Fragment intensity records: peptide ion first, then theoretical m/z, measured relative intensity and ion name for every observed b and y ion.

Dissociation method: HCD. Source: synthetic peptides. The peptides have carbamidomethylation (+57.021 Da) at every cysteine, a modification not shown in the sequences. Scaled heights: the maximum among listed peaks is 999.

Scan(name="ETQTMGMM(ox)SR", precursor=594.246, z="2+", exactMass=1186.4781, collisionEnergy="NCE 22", data=[(231.098, 109, "b2"), (262.151, 184, "y2"), (359.156, 119, "b3"), (409.186, 158, "y3"), (479.201, 281, "y8^2"), (597.248, 999, "y5"), (728.289, 492, "y6"), (829.336, 547, "y7"), (957.395, 249, "y8")])

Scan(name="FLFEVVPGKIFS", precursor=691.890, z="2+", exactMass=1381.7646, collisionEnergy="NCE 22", data=[(253.118, 161, "y2"), (261.160, 230, "b2"), (408.228, 40, "b3"), (537.271, 124, "b4"), (561.813, 76, "y10^2"), (565.834, 84, "b10^2"), (636.339, 241, "b5"), (639.368, 76, "b11^2"), (648.372, 999, "y6"), (735.408, 358, "b6"), (747.440, 381, "y7"), (846.508, 168, "y8"), (975.551, 85, "y9"), (1122.619, 119, "y10"), (1130.661, 199, "b10")])

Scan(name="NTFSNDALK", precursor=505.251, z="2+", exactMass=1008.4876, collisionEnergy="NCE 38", data=[(147.113, 485, "y1"), (216.098, 309, "b2"), (260.197, 372, "y2"), (331.234, 366, "y3"), (363.166, 24, "b3"), (446.261, 208, "y4"), (560.304, 241, "y5"), (647.336, 999, "y6"), (794.404, 435, "y7"), (895.452, 42, "y8")])

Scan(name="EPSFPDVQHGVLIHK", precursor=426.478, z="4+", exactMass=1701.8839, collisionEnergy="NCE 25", data=[(147.113, 54, "y1"), (255.674, 7, "y4^2"), (284.172, 49, "y2"), (333.719, 8, "y6^2"), (344.210, 10, "y9^3"), (397.256, 25, "y3"), (402.248, 38, "y7^2"), (414.903, 999, "y11^3"), (461.203, 23, "b4"), (463.926, 53, "y12^3"), (466.277, 27, "y8^2"), (510.340, 45, "y4"), (515.811, 90, "y9^2"), (525.288, 27, "y14^3"), (573.325, 158, "y10^2"), (621.851, 400, "y11^2"), (666.430, 60, "y6"), (803.489, 32, "y7")])

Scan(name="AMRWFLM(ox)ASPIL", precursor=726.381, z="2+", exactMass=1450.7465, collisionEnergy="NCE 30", data=[(132.102, 93, "y1"), (245.186, 141, "y2"), (342.239, 891, "y3"), (359.186, 83, "b3"), (403.213, 26, "b6^2"), (429.271, 98, "y4"), (476.730, 242, "b7^2"), (512.249, 153, "b8^2"), (545.265, 46, "b4"), (555.765, 216, "b9^2"), (604.291, 178, "b10^2"), (647.343, 23, "y6"), (660.833, 47, "b11^2"), (692.334, 129, "b5"), (805.418, 245, "b6"), (952.453, 190, "b7"), (1023.490, 147, "b8"), (1110.522, 999, "b9"), (1320.659, 44, "b11")])

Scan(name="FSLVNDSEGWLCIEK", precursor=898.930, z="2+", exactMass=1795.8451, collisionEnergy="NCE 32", data=[(147.113, 152, "y1"), (235.108, 541, "b2"), (276.155, 296, "y2"), (348.192, 367, "b3"), (389.239, 207, "y3"), (447.260, 82, "b4"), (549.270, 776, "y4"), (662.354, 663, "y5"), (848.433, 182, "y6"), (905.455, 626, "y7"), (1034.498, 257, "y8"), (1121.530, 468, "y9"), (1236.557, 381, "y10"), (1350.599, 999, "y11"), (1449.668, 383, "y12")])

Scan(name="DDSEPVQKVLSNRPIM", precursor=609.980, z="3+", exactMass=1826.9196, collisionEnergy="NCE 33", data=[(150.058, 90, "y1"), (231.061, 478, "b2"), (318.093, 146, "b3"), (360.195, 50, "y3"), (447.136, 52, "b4"), (516.296, 48, "y4"), (529.313, 82, "y9^2"), (593.342, 128, "y10^2"), (630.339, 124, "y5"), (642.876, 77, "y11^2"), (643.257, 25, "b6"), (691.403, 999, "y12^2"), (717.371, 586, "y6"), (755.924, 42, "y13^2"), (771.316, 50, "b7"), (799.440, 285, "y14^2"), (830.455, 539, "y7"), (929.524, 251, "y8"), (998.479, 75, "b9"), (1057.619, 169, "y9"), (1185.677, 68, "y10")])

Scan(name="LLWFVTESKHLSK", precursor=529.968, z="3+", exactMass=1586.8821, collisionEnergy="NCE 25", data=[(227.175, 134, "b2"), (234.145, 15, "y2"), (347.229, 7, "y3"), (413.255, 17, "b3"), (465.256, 29, "y8^2"), (484.288, 16, "y4"), (514.790, 51, "y9^2"), (588.325, 170, "y10^2"), (681.364, 999, "y11^2"), (737.906, 147, "y12^2"), (929.505, 40, "y8"), (1028.573, 27, "y9"), (1175.642, 5, "y10")])